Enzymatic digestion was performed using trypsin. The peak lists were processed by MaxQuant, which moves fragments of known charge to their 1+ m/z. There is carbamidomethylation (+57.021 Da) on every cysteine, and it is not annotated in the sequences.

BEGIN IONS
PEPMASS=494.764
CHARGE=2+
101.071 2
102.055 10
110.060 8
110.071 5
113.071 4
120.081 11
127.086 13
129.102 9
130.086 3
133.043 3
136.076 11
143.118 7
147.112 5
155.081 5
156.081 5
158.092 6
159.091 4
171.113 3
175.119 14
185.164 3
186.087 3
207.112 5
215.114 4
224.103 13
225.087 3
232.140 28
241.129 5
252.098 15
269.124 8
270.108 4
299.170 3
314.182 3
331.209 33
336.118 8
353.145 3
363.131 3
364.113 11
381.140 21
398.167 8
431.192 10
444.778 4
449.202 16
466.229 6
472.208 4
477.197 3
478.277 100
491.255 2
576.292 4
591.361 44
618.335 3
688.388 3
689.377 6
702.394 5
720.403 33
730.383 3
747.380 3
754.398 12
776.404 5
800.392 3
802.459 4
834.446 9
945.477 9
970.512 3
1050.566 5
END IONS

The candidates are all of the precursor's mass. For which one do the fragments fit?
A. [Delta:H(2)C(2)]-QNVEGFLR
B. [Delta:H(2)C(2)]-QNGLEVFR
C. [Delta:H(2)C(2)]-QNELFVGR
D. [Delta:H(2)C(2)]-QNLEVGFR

C ([Delta:H(2)C(2)]-QNELFVGR).

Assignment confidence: very likely, 90%
Fragment annotation:
y1	175.119
y2	232.140
y3	331.209
y4	478.277
y5	591.361
y6	720.403
y7	834.446
b1	155.081
b2	269.124
b3	398.167
y1-NH3	158.092
y2-NH3	215.114
y3-NH3	314.182
y6-H2O	702.394
b2-NH3	252.098
b3-NH3	381.140
a1	127.086
a2	241.129
imm. Q	101.071
imm. E	102.055
imm. F	120.081